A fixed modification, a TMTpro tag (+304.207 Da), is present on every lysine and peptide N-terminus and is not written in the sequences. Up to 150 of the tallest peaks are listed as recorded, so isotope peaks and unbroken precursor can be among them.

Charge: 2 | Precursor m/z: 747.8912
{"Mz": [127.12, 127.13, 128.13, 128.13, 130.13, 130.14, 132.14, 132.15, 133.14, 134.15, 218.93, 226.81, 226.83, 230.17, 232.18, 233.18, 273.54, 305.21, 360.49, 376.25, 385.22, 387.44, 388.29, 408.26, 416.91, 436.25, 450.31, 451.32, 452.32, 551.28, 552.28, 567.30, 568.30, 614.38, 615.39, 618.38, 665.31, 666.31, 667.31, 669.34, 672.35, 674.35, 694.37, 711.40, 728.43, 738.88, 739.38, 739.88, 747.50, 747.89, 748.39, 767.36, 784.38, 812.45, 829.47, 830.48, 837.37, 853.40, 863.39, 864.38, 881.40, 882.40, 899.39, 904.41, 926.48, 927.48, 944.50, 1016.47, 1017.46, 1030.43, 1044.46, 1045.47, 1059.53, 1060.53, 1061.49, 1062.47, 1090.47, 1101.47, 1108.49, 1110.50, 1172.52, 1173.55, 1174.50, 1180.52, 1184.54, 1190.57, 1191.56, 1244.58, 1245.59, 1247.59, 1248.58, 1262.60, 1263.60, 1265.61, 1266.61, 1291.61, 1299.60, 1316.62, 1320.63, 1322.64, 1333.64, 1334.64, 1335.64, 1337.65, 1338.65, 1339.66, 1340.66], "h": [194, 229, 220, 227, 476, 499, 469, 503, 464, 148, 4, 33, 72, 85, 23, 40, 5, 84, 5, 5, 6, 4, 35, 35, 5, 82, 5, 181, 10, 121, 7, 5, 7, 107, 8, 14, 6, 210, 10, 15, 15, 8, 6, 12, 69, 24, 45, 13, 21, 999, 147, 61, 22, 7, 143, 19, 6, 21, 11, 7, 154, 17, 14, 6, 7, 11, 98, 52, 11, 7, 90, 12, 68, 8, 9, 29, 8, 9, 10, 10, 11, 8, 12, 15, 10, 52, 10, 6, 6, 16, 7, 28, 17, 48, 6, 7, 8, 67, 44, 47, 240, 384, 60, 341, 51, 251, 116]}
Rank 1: MDDTNYK - firm, 99%
PTMs: only the fixed ones
Elemental formula: C52[13C]14H105N11[15N]4O21S
Calculated monoisotopic mass: 1493.7681 Da
Source protein: LPS biosynthesis protein WbpG (wbpG, Q6MME4)
Protein positions: 15-21
Protein's organism: Bdellovibrio bacteriovorus
Cleavage: one end was not made by the enzyme
Annotated peaks:
  747.89 prec^2
  132.15 reporter ion
  130.14 reporter ion
  130.13 reporter ion
  132.14 reporter ion
  133.14 reporter ion
  127.13 reporter ion
  128.13 reporter ion
  128.13 reporter ion
  666.31 b3
  127.12 reporter ion
  451.32 y1
  881.40 b5
  134.15 reporter ion
  748.39 prec^2 M+1
  829.47 y4
  551.28 b2
  614.38 y2
  944.50 y5
  1044.46 b6
  305.21 cleaved tag
  436.25 b1
  728.43 y3
  1059.53 y6
  767.36 b4
  1016.47 a6
  739.38 prec-NH3^2
  408.26 a1
  738.88 prec-H2O^2
  853.40 a5
  830.48 y4 M+1
  882.40 b5 M+1
  739.88 prec-NH3^2 M+1
  1045.47 b6 M+1
  711.40 y3-NH3
  927.48 y5-NH3
  863.39 b5-H2O
  667.31 b3 M+1
  452.32 y1 M+1
  615.39 y2 M+1
  1060.53 y6 M+1
  926.48 y5-H2O
  864.38 b5-NH3
  552.28 b2 M+1
  812.45 y4-NH3

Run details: Protease used: trypsin. Acquisition instrument: Orbitrap Fusion Lumos.